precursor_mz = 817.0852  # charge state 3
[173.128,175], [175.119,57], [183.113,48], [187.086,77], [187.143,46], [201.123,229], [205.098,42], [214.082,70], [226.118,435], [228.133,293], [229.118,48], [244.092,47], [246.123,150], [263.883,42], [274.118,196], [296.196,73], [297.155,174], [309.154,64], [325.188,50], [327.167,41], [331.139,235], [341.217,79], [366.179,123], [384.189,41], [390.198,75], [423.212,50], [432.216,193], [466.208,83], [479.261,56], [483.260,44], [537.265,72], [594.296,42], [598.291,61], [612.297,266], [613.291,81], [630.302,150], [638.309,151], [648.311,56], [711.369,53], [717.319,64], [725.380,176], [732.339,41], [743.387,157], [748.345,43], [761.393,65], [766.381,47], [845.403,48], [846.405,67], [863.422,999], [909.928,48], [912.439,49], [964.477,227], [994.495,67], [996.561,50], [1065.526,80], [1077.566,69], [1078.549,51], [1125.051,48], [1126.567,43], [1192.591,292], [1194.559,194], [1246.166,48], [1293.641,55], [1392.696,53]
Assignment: SWGLGFLPQASIDLTPQTFNEK (prob. 0.99)
Modifications: none | Theoretical neutral mass: 2448.2325 Da | Explained intensity: 75% | Protein: DnaJ homolog subfamily C member 10 (Dnajc10, Q9DC23) | Taxon: Mus musculus | Order not fixed by the main ion series: S1-W2, L4-F6, P8-A10, S11-I12, N20-K22
Interpreted peaks: 390.198 (y3); 537.265 (y4); 638.309 (y5); 766.381 (y6); 863.422 (y7); 432.216 (y7++); 964.477 (y8); 1077.566 (y9); 1192.591 (y10); 1392.696 (y12); 274.118 (b2); 331.139 (b3); 648.311 (b6); 761.393 (b7); 187.086 (y3-NH3++); 845.403 (y7-H2O); 846.405 (y7-NH3); 423.212 (y7-H2O++); 994.495 (y18-H2O++); 630.302 (b6-H2O); 743.387 (b7-H2O); 1126.567 (b11-H2O); 246.123 (a2); 173.128 (internal SI-CO); 183.113 (internal SI-H2O); 201.123 (internal SI); 205.098 (internal GF); 226.118 (internal PQ); 228.133 (internal GLG); 229.118 (internal ID); 244.092 (internal NE); 297.155 (internal PQA); 309.154 (internal TPQ-H2O); 327.167 (internal TPQ); 384.189 (internal PQAS); 612.297 (internal PQASID); 717.319 (internal PQTFNE)

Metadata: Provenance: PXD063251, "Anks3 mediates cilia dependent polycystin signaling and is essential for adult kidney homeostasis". The sample analysed here came from Mus musculus. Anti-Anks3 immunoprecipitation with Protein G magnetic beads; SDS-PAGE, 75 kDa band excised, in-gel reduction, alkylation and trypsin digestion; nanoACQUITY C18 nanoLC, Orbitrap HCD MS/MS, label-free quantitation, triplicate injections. Conditions of this sample: strain: Pkd1 flox/flox; Pax8rtTA; TetOCre; material: primary kidney cell culture; extract: anti-Anks3 immunoprecipitate, 75 kDa gel band. Cleaved with trypsin. Acquired on Q Exactive Plus.